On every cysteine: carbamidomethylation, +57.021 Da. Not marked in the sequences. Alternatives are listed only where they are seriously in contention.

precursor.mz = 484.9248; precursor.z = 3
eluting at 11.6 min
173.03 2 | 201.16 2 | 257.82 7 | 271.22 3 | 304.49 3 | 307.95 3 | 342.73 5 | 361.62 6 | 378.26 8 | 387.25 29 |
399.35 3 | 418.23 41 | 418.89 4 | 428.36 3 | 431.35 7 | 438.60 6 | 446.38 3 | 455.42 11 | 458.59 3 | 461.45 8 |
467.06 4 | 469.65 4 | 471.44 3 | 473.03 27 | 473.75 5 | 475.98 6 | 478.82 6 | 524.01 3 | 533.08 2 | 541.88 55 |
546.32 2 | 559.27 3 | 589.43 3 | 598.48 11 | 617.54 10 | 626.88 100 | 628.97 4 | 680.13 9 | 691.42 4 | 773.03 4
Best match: AEGIHGDLTQQKR [confident]
Mods: none | Calculated monoisotopic mass: 1451.7481 Da | Share of listed intensity explained: 75% | Cleavages seen: 7 of 12 | Species: Trichococcus patagoniensis | Neutral mass: 1451.753 Da | Residues whose order the peaks leave open: G6-D7, L8-T9, Q10-R13
Assignments: b3 (257.82), y6-H2O²⁺ (378.26), y6²⁺ (387.25), y11³⁺ (418.23), y12-H2O³⁺ or y12-NH3³⁺ (455.42), y8²⁺ (473.03), y9²⁺ (541.88), y4 (559.27), y10²⁺ (598.48), y11-H2O²⁺ (617.54), y11²⁺ (626.88), b7 (680.13), y12²⁺ (691.42)

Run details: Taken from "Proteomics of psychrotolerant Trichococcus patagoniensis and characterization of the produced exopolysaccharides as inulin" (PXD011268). The material is from Trichococcus patagoniensis. The sample: strain: DSM 18806T; material: cells; treatment: growth at 0 °C; extract: French press lysate, in-gel tryptic digest; fraction: gel slice c. The proteins were cleaved with trypsin. For these measurements the instrument was LTQ Orbitrap and fragmentation was done by CID. Fragment masses are of low resolution, good to about 0.5 m/z.